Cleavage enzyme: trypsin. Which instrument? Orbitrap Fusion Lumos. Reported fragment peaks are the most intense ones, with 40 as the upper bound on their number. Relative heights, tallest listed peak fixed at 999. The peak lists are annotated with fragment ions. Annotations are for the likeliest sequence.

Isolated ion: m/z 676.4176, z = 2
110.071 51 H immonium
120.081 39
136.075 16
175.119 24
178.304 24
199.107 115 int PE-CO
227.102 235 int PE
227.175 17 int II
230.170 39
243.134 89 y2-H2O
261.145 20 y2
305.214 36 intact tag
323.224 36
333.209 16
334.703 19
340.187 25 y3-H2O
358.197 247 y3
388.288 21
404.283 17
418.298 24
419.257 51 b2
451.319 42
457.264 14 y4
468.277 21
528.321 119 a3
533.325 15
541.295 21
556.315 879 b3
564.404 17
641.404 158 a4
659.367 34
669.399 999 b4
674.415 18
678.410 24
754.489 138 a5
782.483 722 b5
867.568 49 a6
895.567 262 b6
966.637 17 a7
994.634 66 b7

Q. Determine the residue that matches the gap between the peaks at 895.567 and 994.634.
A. Taking the difference yields 99.067, in agreement with valine (V), residue mass 99.068.

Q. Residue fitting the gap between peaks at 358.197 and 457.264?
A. The interval measures 99.067 and matches valine (V), residue mass 99.068.

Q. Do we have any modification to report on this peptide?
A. Yes, namely a TMTpro tag on the N-terminus.

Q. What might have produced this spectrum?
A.
#1 (tmtpro)-GGHIILVPEL (confidence 99%)

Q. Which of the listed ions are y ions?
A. y2, y3 and y4.

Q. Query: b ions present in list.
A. b2, b3, b4, b5, b6 and b7.

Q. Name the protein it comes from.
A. E3 ubiquitin-protein ligase RNF13 (Rnf13, O54965), residues 167 to 176.

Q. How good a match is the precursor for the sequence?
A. Referenced to the computed m/z of 676.4171, the error is +0.8 ppm.